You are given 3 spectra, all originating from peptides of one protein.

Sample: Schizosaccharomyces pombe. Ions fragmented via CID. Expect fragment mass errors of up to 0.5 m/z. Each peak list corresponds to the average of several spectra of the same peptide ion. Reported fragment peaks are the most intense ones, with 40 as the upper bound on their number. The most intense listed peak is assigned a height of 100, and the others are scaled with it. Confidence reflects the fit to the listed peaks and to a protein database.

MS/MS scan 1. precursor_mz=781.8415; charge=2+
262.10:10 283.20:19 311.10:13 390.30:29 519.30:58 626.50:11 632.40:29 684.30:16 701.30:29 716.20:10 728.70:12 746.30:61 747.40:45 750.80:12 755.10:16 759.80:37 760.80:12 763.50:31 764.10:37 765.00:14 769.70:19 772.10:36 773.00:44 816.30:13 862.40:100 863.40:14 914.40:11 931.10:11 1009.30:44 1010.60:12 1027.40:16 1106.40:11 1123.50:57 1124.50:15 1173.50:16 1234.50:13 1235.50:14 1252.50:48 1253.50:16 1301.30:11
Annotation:
- 262.10: y2
- 390.30: y3
- 519.30: y4
- 632.40: y5
- 747.40: y6
- 862.40: y7
- 1009.30: y8
- 1123.50: y9
- 1252.50: y10
- 311.10: b2
- 701.30: b5
- 816.30: b6
- 1173.50: b9
- 1106.40: y9-NH3
- 1234.50: y10-H2O
- 1235.50: y10-NH3
- 684.30: b5-NH3
- 914.40: b7-NH3
- 1027.40: b8-NH3
- 283.20: a2
- 773.00: parent-H2O 2+
- 863.40: y7 isotope
- 1124.50: y9 isotope
- 1253.50: y10 isotope
Assignment: FYENFDDLEQSR (prob. 0.99)

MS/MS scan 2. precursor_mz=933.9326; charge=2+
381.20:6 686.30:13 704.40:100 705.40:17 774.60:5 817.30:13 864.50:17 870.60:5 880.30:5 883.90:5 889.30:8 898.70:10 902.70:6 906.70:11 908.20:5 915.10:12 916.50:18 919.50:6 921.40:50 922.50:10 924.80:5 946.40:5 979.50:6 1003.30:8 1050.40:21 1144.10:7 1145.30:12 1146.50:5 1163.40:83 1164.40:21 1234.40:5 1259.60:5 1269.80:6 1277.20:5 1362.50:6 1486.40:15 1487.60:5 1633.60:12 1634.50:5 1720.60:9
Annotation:
- 381.20: y3
- 864.50: y7
- 921.40: y8
- 1050.40: y9
- 1163.40: y10
- 1234.40: y11
- 1362.50: y12
- 817.30: b7
- 946.40: b8
- 1003.30: b9
- 1486.40: b13
- 1633.60: b14
- 1720.60: b15
- 1145.30: b10-H2O
- 686.30: b6-H2O or y6-H2O
- 704.40: y6 or b6
- 924.80: parent-H2O 2+
- 922.50: y8 isotope
- 1164.40: y10 isotope
- 1487.60: b13 isotope
- 1634.50: b14 isotope
Assignment: DLFEQALEGC[Carbamidomethyl]PPEFSK (prob. 0.99)

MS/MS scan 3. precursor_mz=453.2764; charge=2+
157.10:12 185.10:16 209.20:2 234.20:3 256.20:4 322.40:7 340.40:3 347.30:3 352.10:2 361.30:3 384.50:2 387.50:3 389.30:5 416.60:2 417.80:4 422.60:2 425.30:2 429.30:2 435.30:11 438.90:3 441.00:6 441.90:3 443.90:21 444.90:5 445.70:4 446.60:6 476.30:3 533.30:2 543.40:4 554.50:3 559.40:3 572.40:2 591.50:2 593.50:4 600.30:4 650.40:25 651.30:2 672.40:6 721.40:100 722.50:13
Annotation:
- 234.20: y2
- 347.30: y3
- 593.50: y5
- 650.40: y6
- 721.40: y7
- 417.80: y8 2+
- 185.10: b2
- 256.20: b3
- 559.40: b6
- 672.40: b7
- 429.30: y4-NH3
- 157.10: a2
- 651.30: y6 isotope
- 722.50: y7 isotope
Assignment: ALAGFVLSK (prob. 0.99)

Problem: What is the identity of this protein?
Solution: Pre-mRNA-splicing factor cwf3 (cwf3, Q9P7R9).

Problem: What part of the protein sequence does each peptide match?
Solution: FYENFDDLEQSR (399-410), DLFEQALEGCPPEFSK (574-589), ALAGFVLSK (768-776).

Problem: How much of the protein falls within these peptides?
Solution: A total of 37 of 790 residues (5%).